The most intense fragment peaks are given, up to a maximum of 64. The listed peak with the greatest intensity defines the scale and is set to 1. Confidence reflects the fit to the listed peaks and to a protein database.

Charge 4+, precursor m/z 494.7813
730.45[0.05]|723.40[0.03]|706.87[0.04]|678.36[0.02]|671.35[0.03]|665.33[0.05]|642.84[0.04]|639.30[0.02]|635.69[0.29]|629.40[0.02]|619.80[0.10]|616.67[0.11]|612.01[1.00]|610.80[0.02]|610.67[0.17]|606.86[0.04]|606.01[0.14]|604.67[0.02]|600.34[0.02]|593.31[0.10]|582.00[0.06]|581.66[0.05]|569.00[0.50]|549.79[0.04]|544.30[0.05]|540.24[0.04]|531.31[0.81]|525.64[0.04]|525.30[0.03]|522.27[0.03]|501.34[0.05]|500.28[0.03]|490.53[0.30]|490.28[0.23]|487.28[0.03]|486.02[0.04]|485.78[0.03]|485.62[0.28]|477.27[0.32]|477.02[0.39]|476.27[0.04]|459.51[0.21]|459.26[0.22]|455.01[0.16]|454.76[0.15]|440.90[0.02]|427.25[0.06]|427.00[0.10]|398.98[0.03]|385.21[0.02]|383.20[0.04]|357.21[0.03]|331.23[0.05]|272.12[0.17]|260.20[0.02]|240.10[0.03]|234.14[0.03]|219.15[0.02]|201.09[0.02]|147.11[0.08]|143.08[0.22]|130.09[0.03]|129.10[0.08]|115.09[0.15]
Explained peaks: 147.11 [y1+] | 234.14 [y2+] | 485.62 [y13+++] | 531.31 [y14+++] | 569.00 [y15+++] | 427.00 [y15++++] | 612.01 [y16+++] | 459.26 [y16++++] | 635.69 [y17+++] | 477.02 [y17++++] | 143.08 [b2+] | 272.12 [b3+] | 385.21 [b4+] | 522.27 [b5+] | 383.20 [b7++] | 440.90 [b12+++] | 581.66 [b16+++] | 610.67 [b17+++] | 129.10 [y1-H2O+] | 130.09 [y1-NH3+] | 115.09 [a2+] | 357.21 [a4+] | 490.28 [precursor-H2O++++] | 490.53 [precursor-NH3++++] | 201.09 [internal AE] | 427.25 [y15++++ 13C] | 459.51 [y16++++ 13C] | 477.27 [y17++++ 13C] | 582.00 [b16+++ 13C]
Putative IDs:
  AAEIHSRPQSSRPVLLSK (confidence 99%)
PTMs: none | Chemical formula: C85H146N28O26 | Error: -0.1 ppm | Explained intensity: 77% | Measured neutral mass: 1975.096 Da

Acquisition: The sample: run type: standard. For these spectra the fragmentation method was HCD. Source: synthetic peptides.